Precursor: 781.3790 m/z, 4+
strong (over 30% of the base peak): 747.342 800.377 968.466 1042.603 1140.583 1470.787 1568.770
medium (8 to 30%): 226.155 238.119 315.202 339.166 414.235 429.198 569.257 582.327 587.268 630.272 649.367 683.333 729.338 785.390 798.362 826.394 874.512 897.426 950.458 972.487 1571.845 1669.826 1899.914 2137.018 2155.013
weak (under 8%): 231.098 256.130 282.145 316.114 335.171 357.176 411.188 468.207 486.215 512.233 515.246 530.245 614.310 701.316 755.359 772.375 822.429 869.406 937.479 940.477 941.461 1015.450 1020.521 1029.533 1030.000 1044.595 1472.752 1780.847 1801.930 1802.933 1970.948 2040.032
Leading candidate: ADEAKDVAPAPSATETPTTEPAPKPPAS[Phospho]PAK 90%
Intensity explained: 81%
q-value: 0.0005
Protein match: Uncharacterized protein (SMACR_08133, A0A8S8ZDZ7)
Location: 241-271
Taxon: Sordaria macrospora
Ions assigned: 226.155: int. PK, 231.098: int. TE, 238.119: int. APS-H2O, 256.130: int. APS, 315.202: y3, 316.114: b3, 357.176: int. PSAT, 414.235: int. AKDV, 429.198: int. TETP, 515.246: b5, 587.268: int. PSATET, 630.272: b6, 649.367: y7-H3PO4, 729.338: b7, 747.342: y7, 800.377: b8, 826.394: b17^2, 874.512: y9-H3PO4, 897.426: b9, 940.477: a10, 941.461: y18-H2O^2, 950.458: y18^2, 968.466: b10, 972.487: y9, 1042.603: y11-H3PO4, 1140.583: y11, 1470.787: y15-H3PO4, 1568.770: y15, 1571.845: y16-H3PO4, 1669.826: y16, 1780.847: y17-H2O, 1801.930: y18-H3PO4, 1802.933: y18-H3PO4 isotope, 1899.914: y18, 1970.948: y19, 2137.018: y21-H2O, 2155.013: y21

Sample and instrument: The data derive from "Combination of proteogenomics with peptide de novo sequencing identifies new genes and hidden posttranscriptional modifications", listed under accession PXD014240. The sample under study is from Sordaria macrospora. Cleaved with trypsin.